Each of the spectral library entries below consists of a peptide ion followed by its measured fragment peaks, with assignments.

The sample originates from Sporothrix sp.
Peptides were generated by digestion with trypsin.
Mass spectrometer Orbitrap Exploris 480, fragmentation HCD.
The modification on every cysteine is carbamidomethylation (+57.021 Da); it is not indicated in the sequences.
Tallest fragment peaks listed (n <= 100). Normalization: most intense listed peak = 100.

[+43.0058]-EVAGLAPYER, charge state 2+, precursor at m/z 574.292
Masse 120.081 Int. 44.9
Masse 127.087 Int. 4.7
Masse 129.066 Int. 4.8
Masse 129.102 Int. 29.4
Masse 130.086 Int. 9.0
Masse 136.076 Int. 55.2 "immonium Y"
Masse 141.103 Int. 3.9
Masse 143.118 Int. 10.3
Masse 145.061 Int. 24.2 "a1+"
Masse 147.076 Int. 4.7
Masse 147.113 Int. 16.1
Masse 155.082 Int. 4.1
Masse 157.097 Int. 9.0
Masse 157.134 Int. 48.6
Masse 158.093 Int. 7.0 "y1-NH3+"
Masse 159.077 Int. 6.9
Masse 159.092 Int. 23.3
Masse 169.097 Int. 4.4
Masse 169.134 Int. 3.9
Masse 171.076 Int. 4.2
Masse 171.112 Int. 11.2
Masse 173.056 Int. 100.0 "b1+"
Masse 173.128 Int. 7.4
Masse 175.119 Int. 46.2 "y1+"
Masse 181.098 Int. 4.3
Masse 183.113 Int. 19.2
Masse 183.149 Int. 10.5
Masse 185.129 Int. 37.2
Masse 187.072 Int. 4.9
Masse 187.109 Int. 3.9
Masse 197.128 Int. 18.8
Masse 199.109 Int. 5.3
Masse 201.123 Int. 34.3
Masse 205.100 Int. 5.6
Masse 211.108 Int. 8.1
Masse 211.145 Int. 11.5
Masse 213.088 Int. 6.3
Masse 215.139 Int. 70.2
Masse 217.082 Int. 6.7
Masse 225.124 Int. 19.3
Masse 226.120 Int. 11.2
Masse 227.103 Int. 5.5
Masse 228.134 Int. 9.8 "VAG internal"
Masse 229.120 Int. 6.8
Masse 229.155 Int. 7.0
Masse 230.115 Int. 4.0
Masse 233.128 Int. 4.0
Masse 240.133 Int. 4.6
Masse 242.150 Int. 10.6 "AGL internal"
Masse 244.130 Int. 14.6 "a2+"
Masse 244.166 Int. 8.2
Masse 245.130 Int. 7.2
Masse 250.119 Int. 5.3
Masse 254.149 Int. 4.0
Masse 256.131 Int. 4.4
Masse 268.167 Int. 7.1
Masse 272.124 Int. 60.1 "b2+"
Masse 274.103 Int. 4.4
Masse 283.143 Int. 4.2
Masse 286.177 Int. 5.2
Masse 300.159 Int. 5.4
Masse 313.189 Int. 5.1 "AGLA internal"
Masse 326.137 Int. 7.2
Masse 331.209 Int. 7.8
Masse 340.150 Int. 79.2
Masse 341.148 Int. 11.9
Masse 343.161 Int. 19.6 "b3+"
Masse 347.172 Int. 4.4
Masse 365.183 Int. 4.0
Masse 383.194 Int. 15.9
Masse 400.182 Int. 25.8 "b4+"
Masse 411.185 Int. 9.9
Masse 412.195 Int. 4.1
Masse 428.217 Int. 6.3
Masse 460.263 Int. 4.2
Masse 494.273 Int. 12.4
Masse 508.286 Int. 12.5
Masse 547.250 Int. 12.0 "y4-NH3+"
Masse 558.300 Int. 5.5
Masse 564.278 Int. 43.4 "y4+"
Masse 579.326 Int. 27.7
Masse 635.315 Int. 42.8 "y5+"
Masse 657.331 Int. 17.5
Masse 658.393 Int. 16.5
Masse 729.428 Int. 22.5
Masse 748.400 Int. 13.2 "y6+"
Masse 749.427 Int. 25.3
Masse 804.408 Int. 11.3
Masse 805.421 Int. 78.6 "y7+"
Masse 846.441 Int. 4.3
Masse 847.441 Int. 6.1
Masse 860.466 Int. 9.5
Masse 864.461 Int. 14.5
Masse 876.457 Int. 51.3 "y8+"
Masse 919.431 Int. 23.4
Masse 961.513 Int. 14.1
Masse 965.503 Int. 21.2
Masse 975.517 Int. 13.4 "y9+"
Masse 1032.541 Int. 7.4
Masse 1036.543 Int. 7.4
Est. probability: 90%

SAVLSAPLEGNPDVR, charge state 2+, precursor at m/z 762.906
Masse 120.081 Int. 10.0
Masse 129.102 Int. 22.8
Masse 130.065 Int. 4.8
Masse 130.086 Int. 4.7
Masse 131.081 Int. 6.1 "a2+"
Masse 136.076 Int. 14.8
Masse 147.077 Int. 4.7
Masse 147.113 Int. 12.0
Masse 155.081 Int. 5.5
Masse 156.076 Int. 11.9
Masse 159.076 Int. 14.1 "b2+"
Masse 159.092 Int. 10.1
Masse 169.097 Int. 5.1
Masse 169.133 Int. 14.0
Masse 171.076 Int. 5.5
Masse 171.113 Int. 12.9
Masse 175.119 Int. 23.5 "y1+"
Masse 181.098 Int. 5.2
Masse 183.113 Int. 5.2
Masse 183.150 Int. 9.6
Masse 185.092 Int. 7.8
Masse 197.129 Int. 10.4
Masse 199.108 Int. 5.6
Masse 201.123 Int. 7.8
Masse 211.144 Int. 6.8
Masse 212.102 Int. 4.9
Masse 213.086 Int. 8.3
Masse 213.124 Int. 11.2
Masse 215.139 Int. 6.3
Masse 226.118 Int. 6.3
Masse 230.111 Int. 9.2
Masse 235.120 Int. 9.9
Masse 240.134 Int. 4.8 "b3-H2O+"
Masse 244.129 Int. 10.5
Masse 244.165 Int. 8.1
Masse 253.093 Int. 5.3
Masse 253.129 Int. 8.9
Masse 258.146 Int. 35.4 "b3+"
Masse 261.123 Int. 5.8
Masse 272.165 Int. 5.1
Masse 274.188 Int. 31.8 "y2+"
Masse 281.125 Int. 5.6
Masse 296.123 Int. 11.3
Masse 299.135 Int. 17.5
Masse 314.134 Int. 23.8
Masse 332.160 Int. 6.5
Masse 340.189 Int. 8.9 "PLE internal"
Masse 341.183 Int. 7.1
Masse 342.182 Int. 5.3
Masse 359.204 Int. 42.7
Masse 398.203 Int. 16.1
Masse 463.253 Int. 5.9
Masse 486.265 Int. 6.5 "y4+"
Masse 498.756 Int. 8.4 "y9++"
Masse 571.287 Int. 15.7
Masse 603.692 Int. 11.4
Masse 604.197 Int. 13.2
Masse 627.254 Int. 5.0
Masse 655.334 Int. 5.7
Masse 657.331 Int. 13.7 "y6+"
Masse 658.326 Int. 6.0
Masse 668.216 Int. 5.4
Masse 668.717 Int. 9.7
Masse 681.954 Int. 4.7
Masse 685.314 Int. 5.0
Masse 690.954 Int. 7.9
Masse 691.281 Int. 4.9
Masse 720.373 Int. 5.7
Masse 723.325 Int. 6.3
Masse 729.314 Int. 5.1
Masse 742.342 Int. 8.4
Masse 744.350 Int. 7.2
Masse 746.349 Int. 23.0
Masse 753.375 Int. 4.8
Masse 786.374 Int. 7.7 "y7+"
Masse 789.297 Int. 7.5
Masse 789.784 Int. 6.7
Masse 829.381 Int. 8.4
Masse 838.408 Int. 6.2
Masse 840.332 Int. 6.9
Masse 846.809 Int. 10.5
Masse 858.337 Int. 9.4
Masse 886.406 Int. 24.4
Masse 899.456 Int. 5.6 "y8+"
Masse 939.422 Int. 5.1
Masse 943.426 Int. 8.3
Masse 953.416 Int. 5.1
Masse 954.425 Int. 5.9
Masse 971.422 Int. 18.7
Masse 985.509 Int. 5.4
Masse 996.512 Int. 100.0 "y9+"
Masse 999.482 Int. 6.8
Masse 1054.448 Int. 6.5
Masse 1056.557 Int. 6.7
Masse 1067.558 Int. 18.1 "y10+"
Masse 1115.514 Int. 4.9
Masse 1154.581 Int. 34.0 "y11+"
Masse 1171.591 Int. 7.2
Masse 1267.678 Int. 11.1 "y12+"
Masse 1268.615 Int. 7.0
Est. probability: 99%